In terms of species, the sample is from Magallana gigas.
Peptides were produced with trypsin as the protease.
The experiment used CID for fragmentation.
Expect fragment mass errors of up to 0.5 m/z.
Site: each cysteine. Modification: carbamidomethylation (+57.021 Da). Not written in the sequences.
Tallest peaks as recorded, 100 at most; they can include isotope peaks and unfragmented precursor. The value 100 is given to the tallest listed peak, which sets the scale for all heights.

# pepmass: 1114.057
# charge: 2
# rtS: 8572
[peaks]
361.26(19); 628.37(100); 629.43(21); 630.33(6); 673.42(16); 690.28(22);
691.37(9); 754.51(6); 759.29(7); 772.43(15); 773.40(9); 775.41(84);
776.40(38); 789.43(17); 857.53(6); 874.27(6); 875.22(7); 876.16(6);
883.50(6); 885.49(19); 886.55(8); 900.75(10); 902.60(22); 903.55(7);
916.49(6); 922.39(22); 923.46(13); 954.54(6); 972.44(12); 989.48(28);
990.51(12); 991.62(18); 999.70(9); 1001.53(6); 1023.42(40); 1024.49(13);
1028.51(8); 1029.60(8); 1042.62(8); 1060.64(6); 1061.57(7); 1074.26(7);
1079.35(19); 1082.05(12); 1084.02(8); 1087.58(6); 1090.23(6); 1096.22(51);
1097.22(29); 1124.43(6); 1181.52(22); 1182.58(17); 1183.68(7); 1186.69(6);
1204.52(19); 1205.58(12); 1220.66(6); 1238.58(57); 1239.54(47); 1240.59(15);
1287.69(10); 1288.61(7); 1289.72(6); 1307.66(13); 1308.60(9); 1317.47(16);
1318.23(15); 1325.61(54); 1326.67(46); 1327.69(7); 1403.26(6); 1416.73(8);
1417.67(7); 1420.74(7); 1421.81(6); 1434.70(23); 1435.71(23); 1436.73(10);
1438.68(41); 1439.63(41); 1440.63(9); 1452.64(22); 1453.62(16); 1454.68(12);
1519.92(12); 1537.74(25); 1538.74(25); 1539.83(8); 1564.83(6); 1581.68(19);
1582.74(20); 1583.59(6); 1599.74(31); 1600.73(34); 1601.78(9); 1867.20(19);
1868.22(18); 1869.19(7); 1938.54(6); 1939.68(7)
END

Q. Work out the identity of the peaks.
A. y(6)+ at 628.37 | y(7)+ at 775.41 | y(12)+ at 1238.58 | y(13)+ at 1325.61 | y(12)+ isotope at 1239.54 | y(13)+ isotope at 1326.67 | y(14)+ isotope at 1439.63 | y(14)+ at 1438.68 | y(9)+ at 1023.42 | y(7)+ isotope at 776.40 | b(15)+ isotope at 1600.73 | b(15)+ at 1599.74 | b(9)+ at 989.48 | y(15)+ isotope at 1538.74 | y(15)+ at 1537.74 | b(14)-H2O+ at 1434.70 | b(14)-H2O+ isotope at 1435.71 | b(14)+ at 1452.64 | b(6)+ at 690.28 | b(8)+ at 902.60 | y(8)+ at 922.39 | y(11)+ at 1181.52 | y(6)+ isotope at 629.43 | b(15)-NH3+ at 1582.74 | b(8)-NH3+ at 885.49 | b(12)+ at 1204.52 | y(3)+ at 361.26 | b(15)-H2O+ at 1581.68 | y(11)+ isotope at 1182.58 | b(7)+ at 789.43 | b(6)-NH3+ at 673.42 | b(14)+ isotope at 1453.62 | b(7)-NH3+ at 772.43 | y(8)+ isotope at 923.46 | y(9)+ isotope at 1024.49 | y(13)-H2O+ at 1307.66 | b(12)+ isotope at 1205.58 | b(9)+ isotope at 990.51 | b(9)-NH3+ at 972.44 | b(13)-H2O+ at 1287.69 | b(6)+ isotope at 691.37 | b(7)-NH3+ isotope at 773.40 | b(8)-NH3+ isotope at 886.55 | b(10)-H2O+ at 1028.51 | b(8)+ isotope at 903.55 | y(14)-H2O+ at 1420.74 | b(12)-H2O+ at 1186.69 | y(12)-H2O+ at 1220.66 | b(15)-NH3+ isotope at 1583.59 | y(10)+ at 1124.43 | y(14)-H2O+ isotope at 1421.81

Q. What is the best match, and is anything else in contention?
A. {"DLYANIVLSGGTTM[Oxidation]FPGIADR": "almost certain, 99%"}

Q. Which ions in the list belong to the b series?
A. b6, b7, b8, b9, b12, b14 and b15.

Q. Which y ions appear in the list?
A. y3, y6, y7, y8, y9, y10, y11, y12, y13, y14 and y15.

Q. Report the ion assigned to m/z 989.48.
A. Assignment for m/z 989.48: b(9)+, i.e. the first 9 residues (DLYANIVLS), charge 1+.

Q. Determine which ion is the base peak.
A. The ion observed at m/z 628.37 is y(6)+. It represents the last 6 residues (PGIADR), charge 1+.